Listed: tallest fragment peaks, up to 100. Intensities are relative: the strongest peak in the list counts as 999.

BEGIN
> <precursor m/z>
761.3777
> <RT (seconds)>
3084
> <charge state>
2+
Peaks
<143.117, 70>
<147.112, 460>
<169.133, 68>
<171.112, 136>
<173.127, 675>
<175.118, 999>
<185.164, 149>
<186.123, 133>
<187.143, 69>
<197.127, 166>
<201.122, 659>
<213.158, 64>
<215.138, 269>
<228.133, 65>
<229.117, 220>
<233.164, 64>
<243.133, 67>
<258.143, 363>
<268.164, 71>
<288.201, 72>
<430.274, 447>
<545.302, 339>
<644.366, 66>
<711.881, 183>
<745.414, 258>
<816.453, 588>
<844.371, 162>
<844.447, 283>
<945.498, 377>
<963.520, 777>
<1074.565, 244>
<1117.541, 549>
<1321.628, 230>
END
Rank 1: SIGFGDTAEDVAALR, high, 98%
PTMs: none | Calculated mass: 1520.7471 Da | Mass error: -4.1 ppm | Cleavages seen: 9 of 14 | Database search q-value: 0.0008 | Observed mass: 1520.741 Da
Interpreted peaks: 175.118 y1, 288.201 y2, 430.274 y4, 644.366 y6, 844.447 y8, 945.498 y9, 1117.541 y11, 1321.628 y13, 201.122 b2, 258.143 b3, 173.127 a2, 143.117 internal-IG-CO, 171.112 internal-IG

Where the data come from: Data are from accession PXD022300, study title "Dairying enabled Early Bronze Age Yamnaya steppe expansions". Sample conditions: organism: Homo sapiens; material: dental calculus (ancient). Digestion: trypsin. The peptides were measured on Q Exactive HF.